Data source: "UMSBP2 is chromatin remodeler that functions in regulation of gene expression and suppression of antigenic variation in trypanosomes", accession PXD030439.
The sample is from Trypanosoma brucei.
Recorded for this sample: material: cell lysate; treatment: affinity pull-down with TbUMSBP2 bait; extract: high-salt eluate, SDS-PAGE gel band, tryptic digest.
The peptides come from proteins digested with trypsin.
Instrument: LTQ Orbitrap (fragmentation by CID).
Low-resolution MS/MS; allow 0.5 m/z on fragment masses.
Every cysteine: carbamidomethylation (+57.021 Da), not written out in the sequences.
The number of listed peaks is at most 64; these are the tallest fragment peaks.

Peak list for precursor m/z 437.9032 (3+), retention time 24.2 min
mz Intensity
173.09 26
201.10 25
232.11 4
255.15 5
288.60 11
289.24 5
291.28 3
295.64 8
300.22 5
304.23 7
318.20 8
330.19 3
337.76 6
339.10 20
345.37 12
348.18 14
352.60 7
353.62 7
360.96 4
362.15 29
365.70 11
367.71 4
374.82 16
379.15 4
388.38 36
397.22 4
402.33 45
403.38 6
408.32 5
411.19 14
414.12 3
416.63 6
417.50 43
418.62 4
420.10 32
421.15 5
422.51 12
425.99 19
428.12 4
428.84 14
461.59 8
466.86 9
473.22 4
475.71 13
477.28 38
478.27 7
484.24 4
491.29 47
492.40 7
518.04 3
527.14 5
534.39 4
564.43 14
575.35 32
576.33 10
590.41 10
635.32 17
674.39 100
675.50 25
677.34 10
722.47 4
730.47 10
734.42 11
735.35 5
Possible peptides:
1. AHELLASVEGGTK	very strong, 99%
Chemical formula: C56H94N16O20; Share of listed intensity explained: 31%; Bond coverage: 5 of 12; Neutral mass: 1310.688 Da; Order taken from the database: A1-L5, G10-K13
Fragment annotation: y6++ 295.64; b6++ 318.20; y7++ 339.10; y4+ 362.15; y8++ 374.82; b8-H2O++ 402.33; b8++ 411.19; b9-H2O++ 466.86; y5-H2O+ 473.22; b9++ 475.71; y5+ 491.29; y5+ iso1 492.40; b5+ 564.43; y6+ 590.41; b6+ 635.32; y7+ 677.34; b7+ 722.47